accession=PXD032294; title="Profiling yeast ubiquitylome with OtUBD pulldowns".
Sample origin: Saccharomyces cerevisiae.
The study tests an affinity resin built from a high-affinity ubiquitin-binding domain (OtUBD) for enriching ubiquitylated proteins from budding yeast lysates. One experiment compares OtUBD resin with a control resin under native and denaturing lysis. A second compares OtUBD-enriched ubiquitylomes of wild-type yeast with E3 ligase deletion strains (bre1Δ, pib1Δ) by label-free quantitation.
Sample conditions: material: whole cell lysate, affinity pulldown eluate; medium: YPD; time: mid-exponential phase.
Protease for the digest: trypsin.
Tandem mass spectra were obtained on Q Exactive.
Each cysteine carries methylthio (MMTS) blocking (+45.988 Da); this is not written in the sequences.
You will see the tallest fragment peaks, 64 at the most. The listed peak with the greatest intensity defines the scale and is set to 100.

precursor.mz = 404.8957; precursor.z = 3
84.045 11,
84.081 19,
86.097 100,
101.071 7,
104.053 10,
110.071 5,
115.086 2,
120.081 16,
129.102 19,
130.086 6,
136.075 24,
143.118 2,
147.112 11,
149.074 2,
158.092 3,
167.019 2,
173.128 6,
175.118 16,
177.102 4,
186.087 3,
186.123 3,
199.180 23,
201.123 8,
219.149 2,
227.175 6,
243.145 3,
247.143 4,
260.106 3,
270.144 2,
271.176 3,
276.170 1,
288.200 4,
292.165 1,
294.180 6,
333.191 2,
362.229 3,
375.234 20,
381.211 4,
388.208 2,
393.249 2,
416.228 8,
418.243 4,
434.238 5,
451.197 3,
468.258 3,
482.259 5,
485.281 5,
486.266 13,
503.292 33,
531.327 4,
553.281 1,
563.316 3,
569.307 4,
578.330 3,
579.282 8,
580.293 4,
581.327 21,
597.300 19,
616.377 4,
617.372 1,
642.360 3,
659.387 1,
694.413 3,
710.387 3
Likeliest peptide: KGFTYIQSIR (99%)
PTMs: none
Elemental formula: C56H89N15O15
Theoretical neutral mass: 1211.6663 Da
Intensity explained: 64%
Bonds covered: 8 of 9
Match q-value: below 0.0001
Species: Saccharomyces cerevisiae
Neutral mass: 1211.665 Da
Order not shown by the fragments: K1-G2
Fragment annotation: 84.045 [imm. Q-NH3], 84.081 [imm. K-NH3], 86.097 [imm. L/I], 101.071 [imm. Q], 120.081 [imm. F], 136.075 [imm. Y], 158.092 [y1-NH3+], 173.128 [int. SI-CO], 175.118 [y1+], 186.123 [b2+], 201.123 [int. SI], 243.145 [y4-H2O++], 271.176 [y2-NH3+], 288.200 [y2+], 333.191 [b3+], 375.234 [y3+], 416.228 [b4-H2O+], 434.238 [b4+], 485.281 [y4-H2O+], 486.266 [y4-NH3+], 503.292 [y4+], 569.307 [a5+], 597.300 [b5+], 616.377 [y5+], 710.387 [b6+]